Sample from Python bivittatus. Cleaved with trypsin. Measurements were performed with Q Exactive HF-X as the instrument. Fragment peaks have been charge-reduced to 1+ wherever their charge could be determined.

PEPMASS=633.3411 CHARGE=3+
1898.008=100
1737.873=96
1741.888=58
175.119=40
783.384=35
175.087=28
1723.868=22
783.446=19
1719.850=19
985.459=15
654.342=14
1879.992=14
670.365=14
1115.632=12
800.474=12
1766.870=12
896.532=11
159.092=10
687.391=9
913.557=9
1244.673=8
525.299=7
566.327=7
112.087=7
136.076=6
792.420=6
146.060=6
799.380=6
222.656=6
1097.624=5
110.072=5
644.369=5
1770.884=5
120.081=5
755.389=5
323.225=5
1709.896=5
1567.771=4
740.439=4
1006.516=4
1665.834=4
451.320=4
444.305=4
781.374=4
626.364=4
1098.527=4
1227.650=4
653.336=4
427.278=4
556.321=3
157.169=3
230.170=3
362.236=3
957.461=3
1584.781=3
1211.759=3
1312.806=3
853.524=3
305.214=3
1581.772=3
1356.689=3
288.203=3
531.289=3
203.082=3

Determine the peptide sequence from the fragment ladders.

The neutral mass of the precursor (m/z 633.3411, 3+) is 1897.001 Da.

The y series goes from the C-terminus, and its starting value is water plus a proton (19.018):
y1 175.119: +156.101 = R
y3 444.305: +269.186 = maybe L/I + R; order not shown
y5 687.391: +243.086 = maybe D + Q, or E + N, or G + W; order not shown
y6 800.474: +113.083 = L/I
y7 913.557: +113.083 = L/I
y(n) 1115.632: +202.075 = maybe A + M, or D + S; order not shown
y(n) 1244.673: +129.041 = E
Final y -> MH+: 653.34 = maybe W + Y, after taking off the terminal +304.21; order not shown

Beginning at a proton (1.007), read the b ions from the N-terminus:
b1 362.236: +361.229 = G with the terminal +304.21
b2 525.299: +163.063 = Y
b3 654.342: +129.043 = E
b4 783.384: +129.042 = E
b(n) 985.459: +202.075 = maybe A + M, or D + S; order not shown

So far the sequence reads [TMTpro]-GYEE[202.075]LL[243.086][269.186]R, with masses in place of the unread parts. Any L could be I.

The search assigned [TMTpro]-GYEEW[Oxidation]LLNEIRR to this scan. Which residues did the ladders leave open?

202.075 = W[Oxidation] (calculated 202.074)
243.086 = NE (calculated 243.086)
269.186 = IR (calculated 269.185)
Total: 1897.002 Da calculated, 1897.001 Da from the precursor.

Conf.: 90%
Labelled peaks: y1 +R 175.119, y3 +IR 444.305, y3++ 222.656, y5 +NE 687.391, y6 +L 800.474, y7 +L 913.557, y8 +W[Oxidation] 1115.632, y9 +E 1244.673, b1 +[TMTpro]-G 362.236, b2 +Y 525.299, b3 +E 654.342, b4 +E 783.384, b5 +W[Oxidation] 985.459, y3-NH3 427.278, y4-NH3 556.321, y5-NH3 670.365, y6-NH3 783.446, y7-NH3 896.532, y8-H2O 1097.624, y9-NH3 1227.650, y10-NH3 1356.689, a4 755.389, a5 957.461, p 1898.008, imm(R-NH3) 112.087, imm(Y) 136.076, imm(W) 159.092, intact tag 305.214